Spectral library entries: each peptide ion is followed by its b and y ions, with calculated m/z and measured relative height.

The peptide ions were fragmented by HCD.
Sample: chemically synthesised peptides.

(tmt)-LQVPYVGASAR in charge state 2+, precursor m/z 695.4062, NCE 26
175.119 230 y(1)
246.156 20 y(2)
333.188 20 y(3)
343.254 529 b(1)
461.247 80 y(5)
471.313 500 b(2)
560.315 30 y(6)
570.381 799 b(3)
723.378 20 y(7)
820.431 999 y(8)
830.497 140 b(5)
919.500 290 y(9)
929.566 160 b(6)
986.587 60 b(7)
1047.558 549 y(10)
1057.624 130 b(8)
1144.656 70 b(9)
1215.693 140 b(10)

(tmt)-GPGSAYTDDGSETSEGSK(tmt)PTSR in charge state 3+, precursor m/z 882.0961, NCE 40
175.119 395 y(1)
262.151 62 y(2)
287.192 506 b(1)
384.244 62 b(2)
441.266 173 b(3)
452.774 62 y(6)++
460.251 740 y(4)
481.285 321 y(7)++
528.298 518 b(4)
589.322 86 y(9)++
599.335 999 b(5)
639.846 308 y(10)++
704.367 86 y(11)++
762.398 604 b(6)
776.394 826 y(13)++
817.509 99 y(5)
833.908 308 y(14)++
863.446 210 b(7)
891.421 74 y(15)++
904.541 74 y(6)
961.563 469 y(7)
978.473 432 b(8)
1090.605 160 y(8)
1093.500 654 b(9)
1150.521 185 b(10)
1177.637 333 y(9)
1179.548 136 y(21)++
1235.585 197 b(21)++
1237.553 99 b(11)
1278.685 210 y(10)
1551.781 111 y(13)

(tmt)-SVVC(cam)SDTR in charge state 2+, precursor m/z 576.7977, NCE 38
175.119 100 y(1)
276.167 999 y(2)
317.202 90 b(1)
416.271 140 b(2)
515.339 140 b(3)
638.256 20 y(5)
675.370 60 b(4)
737.325 30 y(6)
762.402 30 b(5)
836.393 20 y(7)
877.429 420 b(6)

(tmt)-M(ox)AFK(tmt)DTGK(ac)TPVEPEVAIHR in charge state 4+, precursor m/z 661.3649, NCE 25
175.119 30 y(1)
312.178 40 y(2)
411.235 460 y(7)++
465.928 60 b(8)+++
475.756 60 y(8)++
496.299 120 y(4)
499.611 150 b(9)+++
525.954 60 y(14)+++
534.302 40 b(5)++
573.817 130 y(10)++
595.367 90 y(5)
624.341 40 y(11)++
640.350 80 b(13)+++
698.389 380 b(8)++
724.410 50 y(6)
748.913 999 b(9)++
821.463 749 y(7)
846.973 220 b(11)++
911.495 300 b(12)++
950.505 230 y(8)
1049.574 40 y(9)
1146.627 60 y(10)

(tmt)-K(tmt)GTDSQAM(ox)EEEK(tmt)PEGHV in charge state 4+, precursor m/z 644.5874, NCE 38
118.086 26 y(1)
255.145 454 y(2)
294.218 52 b(1)++
312.167 363 y(3)
322.728 26 b(2)++
373.252 52 b(3)++
430.766 999 b(4)++
441.209 52 y(4)
448.264 117 y(6)++
474.282 182 b(5)++
512.785 78 y(7)++
538.262 337 y(5)
538.311 493 b(6)++
573.830 895 b(7)++
577.306 65 y(8)++
587.428 26 b(1)
641.827 39 y(9)++
647.347 195 b(8)++
680.029 661 b(12)+++
711.869 169 b(9)++
712.380 117 b(13)+++
755.394 195 b(14)+++
774.401 272 b(15)+++
776.390 91 b(10)++
840.911 78 b(11)++
860.524 52 b(4)
895.520 65 y(6)
1024.562 39 y(7)
1075.615 39 b(6)
1146.652 39 b(7)

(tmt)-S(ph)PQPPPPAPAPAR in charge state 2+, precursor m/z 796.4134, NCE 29
175.119 110 y(1)
343.209 60 y(3)
388.724 30 y(8)++
397.169 999 b(1)
437.251 20 y(9)++
485.777 180 y(10)++
622.280 569 b(3)
679.389 30 y(7)
719.333 50 b(4)
776.441 100 y(8)
816.385 20 b(5)
873.494 150 y(9)
970.547 849 y(10)
1081.528 50 b(8)
1195.658 799 y(12)
1249.618 20 b(10)

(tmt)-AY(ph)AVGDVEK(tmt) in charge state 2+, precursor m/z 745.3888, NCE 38
301.207 669 b(1)
376.276 999 y(1)
505.318 380 y(2)
544.237 370 b(2)
604.387 999 y(3)
615.274 529 b(3)
714.343 450 b(4)
719.414 150 y(4)
771.364 140 b(5)
776.435 539 y(5)
875.504 230 y(6)
886.391 839 b(6)
946.541 160 y(7)
985.459 180 b(7)
1114.502 180 b(8)
1189.570 100 y(8)

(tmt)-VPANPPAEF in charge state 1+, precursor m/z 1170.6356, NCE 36
166.086 20 y(1)
295.129 30 y(2)
329.239 889 b(1)
366.166 20 y(3)
426.291 100 b(2)
463.219 260 y(4)
497.328 200 b(3)
560.271 999 y(5)
611.371 360 b(4)
674.314 10 y(6)
708.424 50 b(5)
842.404 20 y(8)

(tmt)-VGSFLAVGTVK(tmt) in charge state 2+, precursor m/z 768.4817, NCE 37
329.239 539 b(1)
376.276 829 y(1)
386.260 230 b(2)
473.292 390 b(3)
475.344 270 y(2)
576.392 200 y(3)
620.361 619 b(4)
633.413 949 y(4)
732.482 539 y(5)
733.445 749 b(5)
803.519 619 y(6)
804.482 999 b(6)
903.550 539 b(7)
916.603 280 y(7)
960.572 190 b(8)
1061.619 210 b(9)
1063.671 130 y(8)
1150.703 80 y(9)
1160.688 110 b(10)
1207.725 360 y(10)

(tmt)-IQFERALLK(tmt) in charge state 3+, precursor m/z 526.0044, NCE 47
343.254 679 b(1)
376.276 999 y(1)
415.295 110 y(5)++
452.266 190 b(5)++
471.313 939 b(2)
479.816 10 y(6)++
487.785 50 b(6)++
489.360 699 y(2)
544.327 40 b(7)++
553.350 80 y(7)++
600.869 30 b(8)++
602.444 240 y(3)
617.379 70 y(8)++
618.381 290 b(3)
673.481 240 y(4)
747.424 180 b(4)
903.525 30 b(5)

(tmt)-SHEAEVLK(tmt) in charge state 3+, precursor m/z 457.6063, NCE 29
227.634 90 b(2)++
245.184 30 y(2)++
292.156 500 b(3)++
294.718 10 y(3)++
327.674 509 b(4)++
376.276 519 y(1)
392.195 999 b(5)++
441.730 210 b(6)++
454.261 220 b(2)
489.360 719 y(2)
583.304 110 b(3)
588.428 300 y(3)
654.341 90 b(4)
717.471 180 y(4)
783.383 170 b(5)
788.508 80 y(5)
882.452 40 b(6)

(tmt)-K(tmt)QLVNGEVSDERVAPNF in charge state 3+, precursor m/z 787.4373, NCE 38
166.086 50 y(1)
280.129 100 y(2)
294.218 220 b(1)++
358.247 999 b(2)++
377.182 360 y(3)
414.789 999 b(3)++
448.219 80 y(4)
464.323 410 b(4)++
521.345 430 b(5)++
549.855 220 b(6)++
587.428 160 b(1)
614.377 599 b(7)++
663.911 170 b(8)++
703.389 130 y(6)
707.427 70 b(9)++
715.487 130 b(2)
764.940 240 b(10)++
828.571 80 b(3)
832.431 609 y(7)
907.512 40 b(12)++
927.639 60 b(4)
947.458 40 y(8)
992.565 20 b(14)++
1034.490 130 y(9)
1041.682 30 b(5)
1133.559 110 y(10)
1227.746 30 b(7)
1262.601 20 y(11)
1319.623 90 y(12)
1326.815 10 b(8)
1433.666 110 y(13)
1532.734 40 y(14)
1645.818 10 y(15)